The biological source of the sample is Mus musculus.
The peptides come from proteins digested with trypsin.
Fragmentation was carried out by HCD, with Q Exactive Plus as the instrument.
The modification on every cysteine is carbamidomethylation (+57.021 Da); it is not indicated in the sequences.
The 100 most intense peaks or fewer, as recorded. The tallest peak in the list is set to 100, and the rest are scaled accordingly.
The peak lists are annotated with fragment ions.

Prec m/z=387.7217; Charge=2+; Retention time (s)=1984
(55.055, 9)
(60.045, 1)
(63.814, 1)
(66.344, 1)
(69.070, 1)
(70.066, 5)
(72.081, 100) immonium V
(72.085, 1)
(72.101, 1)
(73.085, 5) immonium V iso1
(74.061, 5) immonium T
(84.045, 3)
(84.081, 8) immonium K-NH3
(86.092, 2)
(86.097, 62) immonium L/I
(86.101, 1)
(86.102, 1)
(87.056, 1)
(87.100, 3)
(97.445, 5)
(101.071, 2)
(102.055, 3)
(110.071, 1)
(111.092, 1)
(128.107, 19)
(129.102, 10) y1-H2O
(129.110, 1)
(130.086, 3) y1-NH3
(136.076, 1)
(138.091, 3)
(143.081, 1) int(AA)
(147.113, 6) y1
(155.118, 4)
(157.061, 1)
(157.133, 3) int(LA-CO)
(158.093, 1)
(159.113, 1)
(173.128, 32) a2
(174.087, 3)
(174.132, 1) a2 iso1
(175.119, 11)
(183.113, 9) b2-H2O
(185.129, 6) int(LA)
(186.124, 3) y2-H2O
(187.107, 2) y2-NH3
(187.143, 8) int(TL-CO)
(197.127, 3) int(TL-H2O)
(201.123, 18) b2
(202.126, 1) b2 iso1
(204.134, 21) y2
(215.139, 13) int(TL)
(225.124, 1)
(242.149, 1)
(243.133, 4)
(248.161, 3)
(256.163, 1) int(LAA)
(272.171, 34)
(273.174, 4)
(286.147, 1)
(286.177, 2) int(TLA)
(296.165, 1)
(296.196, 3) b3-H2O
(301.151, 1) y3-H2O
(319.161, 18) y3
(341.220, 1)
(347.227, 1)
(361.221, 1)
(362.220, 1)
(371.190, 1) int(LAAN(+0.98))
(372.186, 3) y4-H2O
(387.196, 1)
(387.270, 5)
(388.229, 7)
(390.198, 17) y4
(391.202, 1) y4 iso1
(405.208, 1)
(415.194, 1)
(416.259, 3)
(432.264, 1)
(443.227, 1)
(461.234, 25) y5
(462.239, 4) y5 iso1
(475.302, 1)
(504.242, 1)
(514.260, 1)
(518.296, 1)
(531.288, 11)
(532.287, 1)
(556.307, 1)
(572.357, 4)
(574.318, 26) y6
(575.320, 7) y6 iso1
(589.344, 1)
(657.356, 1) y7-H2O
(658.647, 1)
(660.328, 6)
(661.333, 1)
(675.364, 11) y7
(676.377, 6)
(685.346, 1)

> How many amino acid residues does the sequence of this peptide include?
8 residues.

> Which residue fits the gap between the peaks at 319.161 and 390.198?
It works out to 71.037, which fits alanine (A) (residue mass 71.037).

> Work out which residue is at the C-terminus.
K, lysine.

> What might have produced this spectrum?
  VTLAAN(+0.98)GK (prob. 99%)

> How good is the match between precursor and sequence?
theoretical_mz=387.7214; error=+0.7 ppm.

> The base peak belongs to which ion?
The ion at m/z 72.081 is immonium V, corresponding to the immonium ion of valine.